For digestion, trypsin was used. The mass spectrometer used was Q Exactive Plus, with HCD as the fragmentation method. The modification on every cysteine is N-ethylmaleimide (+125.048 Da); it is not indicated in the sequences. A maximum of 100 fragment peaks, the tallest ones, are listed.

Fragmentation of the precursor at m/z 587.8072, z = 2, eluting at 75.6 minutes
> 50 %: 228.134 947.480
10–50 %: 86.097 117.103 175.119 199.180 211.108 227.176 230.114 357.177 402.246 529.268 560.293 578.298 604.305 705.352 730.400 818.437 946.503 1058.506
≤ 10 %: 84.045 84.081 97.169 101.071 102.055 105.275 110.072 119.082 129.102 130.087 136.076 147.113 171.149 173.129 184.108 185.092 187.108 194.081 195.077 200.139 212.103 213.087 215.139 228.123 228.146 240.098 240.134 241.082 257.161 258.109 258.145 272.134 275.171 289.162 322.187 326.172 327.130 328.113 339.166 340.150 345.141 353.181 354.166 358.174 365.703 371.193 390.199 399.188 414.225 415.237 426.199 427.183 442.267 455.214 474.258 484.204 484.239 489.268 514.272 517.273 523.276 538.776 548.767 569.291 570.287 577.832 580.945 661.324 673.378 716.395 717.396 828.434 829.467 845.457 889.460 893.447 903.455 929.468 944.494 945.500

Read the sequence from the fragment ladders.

The precursor is at m/z 587.8072, its charge is 2+, and its neutral mass is 1173.600 Da.

y series from the C-terminal end, starting value H2O + H+ (19.018):
y1 175.119: +156.101 = R
y2 289.162: +114.043 = N
y3 402.246: +113.084 = L/I
y4 517.273: +115.027 = D
y5 604.305: +87.032 = S
y6 705.352: +101.047 = T
y7 818.437: +113.085 = L/I
y8 947.480: +129.043 = E
From the final y ion to the whole peptide (MH+): 227.13 = a mass that would fit A + R, or L/I + N, or Q + V

b ions in order from the N-terminus, measured from a proton (1.007):
b2 228.134: +227.127 = a mass that would fit A + R, or L/I + N, or Q + V
b3 357.177: +129.043 = E

Together the steps give {227.127}ELTSDLNR, with each open stretch written as its mass. I and L are not distinguished.

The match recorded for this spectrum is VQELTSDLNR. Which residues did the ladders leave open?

227.127 = VQ (calculated 227.127)
The peptide's calculated mass is 1173.599 Da.

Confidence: 99%
Fragment assignments:
y1 +R: 175.119
y2 +N: 289.162
y3 +L: 402.246
y4 +D: 517.273
y5 +S: 604.305
y6 +T: 705.352
y6++: 353.181
y7 +L: 818.437
y8 +E: 947.480
b2 +VQ: 228.134
b3 +E: 357.177
y2-NH3: 272.134
y8-H2O: 929.468
y9-NH3: 1058.506
y9-H2O++: 529.268
b2-NH3: 211.108
b3-H2O: 339.166
b3-NH3: 340.150
a2: 200.139
internal LT: 215.139
internal QE-CO: 230.114
internal QE-H2O: 240.098
internal QE: 258.109
internal QEL: 371.193
immonium E-H2O: 84.045
immonium L/I: 86.097
immonium Q: 101.071
immonium E: 102.055